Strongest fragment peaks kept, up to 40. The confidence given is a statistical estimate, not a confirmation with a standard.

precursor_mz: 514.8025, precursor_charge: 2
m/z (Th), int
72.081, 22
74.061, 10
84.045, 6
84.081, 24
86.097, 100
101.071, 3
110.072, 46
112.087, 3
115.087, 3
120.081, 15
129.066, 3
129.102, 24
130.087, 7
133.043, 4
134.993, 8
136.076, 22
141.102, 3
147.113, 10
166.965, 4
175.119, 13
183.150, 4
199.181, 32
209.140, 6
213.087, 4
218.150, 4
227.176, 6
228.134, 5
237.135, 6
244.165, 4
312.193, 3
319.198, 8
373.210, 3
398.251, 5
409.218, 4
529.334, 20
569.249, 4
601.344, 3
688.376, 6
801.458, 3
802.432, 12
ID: LLSADPITAK
Confidence in the match: 99%
Modified residues: none; Chemical formula: C46H81N11O15; Calculated monoisotopic mass: 1027.5914 Da; Precursor error: -0.9 ppm; Backbone bonds with an ion: 5 of 9; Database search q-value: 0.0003; Observed mass: 1027.590 Da
Fragment annotation: 147.113 -> y1; 218.150 -> y2; 319.198 -> y3; 529.334 -> y5; 802.432 -> y8; 227.176 -> b2; 129.102 -> y1-H2O; 130.087 -> y1-NH3; 199.181 -> a2; 213.087 -> internal-DP; 312.193 -> internal-PIT; 74.061 -> imm(T); 84.081 -> imm(K-NH3); 86.097 -> imm(L/I)

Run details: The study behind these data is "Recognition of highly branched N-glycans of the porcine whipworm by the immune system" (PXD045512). The sample is from Trichuris suis. For digestion, trypsin was used. Tandem mass spectra were obtained on Q Exactive.